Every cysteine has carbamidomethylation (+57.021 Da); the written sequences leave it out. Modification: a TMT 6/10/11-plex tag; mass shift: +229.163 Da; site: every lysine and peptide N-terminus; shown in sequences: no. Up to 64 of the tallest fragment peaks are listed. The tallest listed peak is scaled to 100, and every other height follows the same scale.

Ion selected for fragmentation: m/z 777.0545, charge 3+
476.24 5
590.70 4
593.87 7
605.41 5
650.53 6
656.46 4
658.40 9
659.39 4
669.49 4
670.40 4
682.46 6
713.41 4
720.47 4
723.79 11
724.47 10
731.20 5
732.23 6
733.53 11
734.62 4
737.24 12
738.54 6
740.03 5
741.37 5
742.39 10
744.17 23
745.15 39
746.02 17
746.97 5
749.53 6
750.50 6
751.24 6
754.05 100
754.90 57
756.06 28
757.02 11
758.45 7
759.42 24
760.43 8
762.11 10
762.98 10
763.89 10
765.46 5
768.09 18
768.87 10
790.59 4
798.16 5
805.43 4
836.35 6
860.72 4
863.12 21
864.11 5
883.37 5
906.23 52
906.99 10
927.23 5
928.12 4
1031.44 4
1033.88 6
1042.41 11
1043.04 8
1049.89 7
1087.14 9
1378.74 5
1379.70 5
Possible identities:
1. RPEHGGPPELFYDETEAR (0.95)
PTMs: only the fixed ones
Elemental formula: C100[13C]4H154N27[15N]O33
Mass error: +3.4 ppm
Matched intensity: 13%
Cleavages seen: 9 of 17
Source protein: 18S rRNA (guanine-N(7))-methyltransferase (BUD23, O43709)
Location: 7-24
Stretches of unproven order: R1-H4, G6-E9, T15-E16, A17-R18
Assignments: 476.24: y4 | 605.41: y5 | 720.47: y6 | 883.37: y7 | 762.11: y13^2+ | 749.53: b4 | 593.87: b9^2+ | 650.53: b10^2+ | 723.79: b11^2+ | 805.43: b12^2+ | 863.12: b13^2+ | 1042.41: b16^2+

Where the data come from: Sample from Homo sapiens. Sample conditions: material: GFP-trap pulldown from cultured cells; treatment: GFP-trap pull-down; method: TMT 10plex, high-pH fractionated, SPS-MS3, Proteome Discoverer result file. Cleavage enzyme: trypsin. Fragmentation was carried out by CID. The fragment scans are low resolution (about ±0.5 m/z).